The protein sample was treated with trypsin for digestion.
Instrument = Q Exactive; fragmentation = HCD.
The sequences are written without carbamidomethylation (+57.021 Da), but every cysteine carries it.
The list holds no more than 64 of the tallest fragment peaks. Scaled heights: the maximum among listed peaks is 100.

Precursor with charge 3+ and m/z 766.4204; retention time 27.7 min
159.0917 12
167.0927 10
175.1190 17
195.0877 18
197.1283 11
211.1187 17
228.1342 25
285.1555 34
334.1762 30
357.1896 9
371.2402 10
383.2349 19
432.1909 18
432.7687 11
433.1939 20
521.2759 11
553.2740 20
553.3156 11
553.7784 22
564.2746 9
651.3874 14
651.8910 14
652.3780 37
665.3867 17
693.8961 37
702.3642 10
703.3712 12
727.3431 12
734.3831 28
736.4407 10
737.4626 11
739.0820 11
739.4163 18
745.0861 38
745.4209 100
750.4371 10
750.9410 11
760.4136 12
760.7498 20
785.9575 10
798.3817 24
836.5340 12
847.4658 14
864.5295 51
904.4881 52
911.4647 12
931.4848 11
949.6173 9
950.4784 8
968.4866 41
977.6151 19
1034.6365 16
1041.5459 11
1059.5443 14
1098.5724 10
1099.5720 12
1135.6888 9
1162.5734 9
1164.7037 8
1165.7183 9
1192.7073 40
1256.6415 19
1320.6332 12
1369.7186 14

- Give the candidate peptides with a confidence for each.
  {"AREPVVLVLGTGHGIAYEM[Oxidation]IR": "near certain, 99%"}

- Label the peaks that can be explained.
    175.1190 y1
  727.3431 y5
  798.3817 y6
  911.4647 y7
  968.4866 y8
  553.2740 y9++
  1162.5734 y10
  1320.6332 y12
  357.1896 b3
  652.3780 b6
  383.2349 b7++
  864.5295 b8
  432.7687 b8++
  977.6151 b9
  1034.6365 b10
  1135.6888 b11
  1192.7073 b12
  665.3867 b13++
  693.8961 b14++
  750.4371 b15++
  785.9575 b16++
  371.2402 y3-CH4SO
  734.3831 y6-CH4SO
  847.4658 y7-CH4SO
  904.4881 y8-CH4SO
  950.4784 y8-H2O
  1041.5459 y9-CH4SO
  521.2759 y9-CH4SO++
  1098.5724 y10-CH4SO
  1256.6415 y12-CH4SO
  1369.7186 y13-CH4SO
  211.1187 b2-NH3
  836.5340 a8
  949.6173 a9
  1164.7037 a12
  745.0861 precursor-CH4SO+++
  760.4136 precursor-H2O+++
  760.7498 precursor-NH3+++
  167.0927 internal-GH-CO
  195.0877 internal-GH
  197.1283 internal-PV
  553.7784 y9++ iso1
  745.4209 precursor-CH4SO+++ iso1
  750.9410 b15++ iso1
  1099.5720 y10-CH4SO iso1

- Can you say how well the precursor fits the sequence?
  Error in ppm: +1.4 (calculated m/z 766.4193).